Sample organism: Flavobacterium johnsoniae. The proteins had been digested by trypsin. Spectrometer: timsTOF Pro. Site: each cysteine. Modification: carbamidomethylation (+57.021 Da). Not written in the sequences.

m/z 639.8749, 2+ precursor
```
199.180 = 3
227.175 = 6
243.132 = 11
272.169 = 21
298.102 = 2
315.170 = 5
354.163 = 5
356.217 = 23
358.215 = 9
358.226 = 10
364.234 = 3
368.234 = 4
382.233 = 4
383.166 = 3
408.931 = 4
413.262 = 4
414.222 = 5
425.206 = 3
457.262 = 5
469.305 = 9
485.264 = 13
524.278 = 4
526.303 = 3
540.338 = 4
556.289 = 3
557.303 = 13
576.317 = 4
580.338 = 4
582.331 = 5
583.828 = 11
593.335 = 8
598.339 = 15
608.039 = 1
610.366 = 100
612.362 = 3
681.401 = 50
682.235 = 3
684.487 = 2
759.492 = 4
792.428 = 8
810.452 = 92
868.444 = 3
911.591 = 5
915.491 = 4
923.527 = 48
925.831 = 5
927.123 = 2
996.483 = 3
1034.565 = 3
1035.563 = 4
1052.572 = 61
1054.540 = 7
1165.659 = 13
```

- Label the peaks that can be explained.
  y2 +PR = 272.169, y5 +PQL = 610.366, y6 +A = 681.401, y7 +E = 810.452, y8 +L = 923.527, y9 +E = 1052.572, y10 +L = 1165.659, b2 +IL = 227.175, b3 +E = 356.217, b4 +L = 469.305, b5 +E = 598.339, y3-NH3 = 368.234, y5-NH3 = 593.335, y7-H2O = 792.428, y9-H2O = 1034.565, b5-H2O = 580.338, a2 = 199.180, LE internal = 243.132, y9-H2O M+1 = 1035.563

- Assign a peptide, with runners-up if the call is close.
  ILELEAPQLPR (99%)

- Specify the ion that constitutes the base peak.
  The ion at m/z 610.366 is y5, corresponding to the last 5 residues (PQLPR), charge 1+.

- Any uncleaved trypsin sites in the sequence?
  None.